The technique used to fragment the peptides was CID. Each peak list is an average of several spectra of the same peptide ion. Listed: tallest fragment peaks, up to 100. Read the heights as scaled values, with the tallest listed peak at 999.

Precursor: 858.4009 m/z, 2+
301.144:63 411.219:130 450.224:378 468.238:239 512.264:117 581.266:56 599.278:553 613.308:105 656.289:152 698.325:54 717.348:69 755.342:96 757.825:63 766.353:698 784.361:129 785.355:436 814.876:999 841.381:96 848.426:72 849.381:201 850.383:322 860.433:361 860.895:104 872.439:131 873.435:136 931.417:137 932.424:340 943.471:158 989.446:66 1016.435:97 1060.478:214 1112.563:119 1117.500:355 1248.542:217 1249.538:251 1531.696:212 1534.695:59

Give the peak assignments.
| m/z | ion |
|---|---|
| 411.219 | y3 |
| 450.224 | b5-H2O |
| 468.238 | b5 |
| 512.264 | y4 |
| 581.266 | b6-H2O |
| 599.278 | b6 |
| 613.308 | y5 |
| 656.289 | b7 |
| 757.825 | y14-NH3²⁺ |
| 766.353 | y14²⁺ |
| 784.361 | b8 |
| 785.355 | y7 |
| 814.876 | y15²⁺ |
| 849.381 | parent-H2O²⁺ |
| 931.417 | b9 |
| 932.424 | y8 |
| 1060.478 | y9 |
| 1117.500 | y10 |
| 1248.542 | y11 |
| 1249.538 | y11 13C |
| 1531.696 | y14 |

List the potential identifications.
* SPPSVMGQFGDTTYTK - almost certain, 99%

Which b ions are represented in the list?
b5, b6, b7, b8 and b9.

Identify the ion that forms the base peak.
Peak m/z 814.876 -> y15²⁺: the last 15 residues (PPSVMGQFGDTTYTK), charge 2+.

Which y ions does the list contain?
y3, y4, y5, y7, y8, y9, y10, y11, y14 and y15.

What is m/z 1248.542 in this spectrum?
m/z 1248.542: y11, the last 11 residues (MGQFGDTTYTK), charge 1+.